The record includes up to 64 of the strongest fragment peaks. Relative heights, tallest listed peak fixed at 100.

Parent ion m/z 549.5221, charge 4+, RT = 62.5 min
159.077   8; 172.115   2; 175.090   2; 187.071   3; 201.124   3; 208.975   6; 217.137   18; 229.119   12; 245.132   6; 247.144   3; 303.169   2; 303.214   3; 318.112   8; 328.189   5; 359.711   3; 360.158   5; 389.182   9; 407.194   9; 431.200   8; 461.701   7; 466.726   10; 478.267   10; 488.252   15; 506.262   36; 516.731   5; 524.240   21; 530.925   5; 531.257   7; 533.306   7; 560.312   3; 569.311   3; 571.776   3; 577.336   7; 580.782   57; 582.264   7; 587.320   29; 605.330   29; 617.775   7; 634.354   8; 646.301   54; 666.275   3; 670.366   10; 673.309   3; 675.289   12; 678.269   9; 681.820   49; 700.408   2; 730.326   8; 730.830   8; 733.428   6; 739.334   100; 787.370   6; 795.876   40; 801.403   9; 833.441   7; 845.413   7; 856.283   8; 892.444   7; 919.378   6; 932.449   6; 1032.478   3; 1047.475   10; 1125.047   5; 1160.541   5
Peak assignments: 303.214 is y2 +RK | 533.306 is y4 +TE | 670.366 is y5 +H | 801.403 is y6 +M | 932.449 is y7 +M | 466.726 is y7++ | 1047.475 is y8 +D | 524.240 is y8++ | 580.782 is y9++ +L | 646.301 is y10++ +M | 431.200 is y10+++ | 681.820 is y11++ +A | 739.334 is y12++ +D | 795.876 is y13++ +I | 530.925 is y13+++ | 845.413 is y14++ +V | 159.077 is b2 +TG | 407.194 is b4 +TF | 506.262 is b5 +V | 605.330 is b6 +V | 833.441 is b8 +ID | 571.776 is y9-H2O++ | 673.309 is y11-NH3++ | 730.326 is y12-H2O++ | 787.370 is y13-NH3++ | 389.182 is b4-H2O | 488.252 is b5-H2O | 587.320 is b6-H2O | 700.408 is b7-H2O | 478.267 is a5 | 577.336 is a6 | 187.071 is DA internal | 201.124 is ID-CO internal | 217.137 is ML-CO internal | 229.119 is ID internal | 245.132 is ML internal | 247.144 is FV internal | 318.112 is DAM internal | 328.189 is VID internal | 360.158 is MLD internal | 531.257 is y13+++ 13C | 730.830 is y12-H2O++ 13C
Putative IDs:
1. TGTFVVIDAMLDMMHTERK (0.99)
Monoisotopic mass: 2194.0585 Da; Mass error: +0.4 ppm; Matched intensity: 84%; Backbone bonds with an ion: 14 of 18; Measured neutral mass: 2194.059 Da; Order not fixed by the main ion series: T1-G2, T3-F4, T16-E17, R18-K19

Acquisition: Derived from Homo sapiens. Enzyme used for proteolysis: trypsin. Precursor fragmentation: HCD.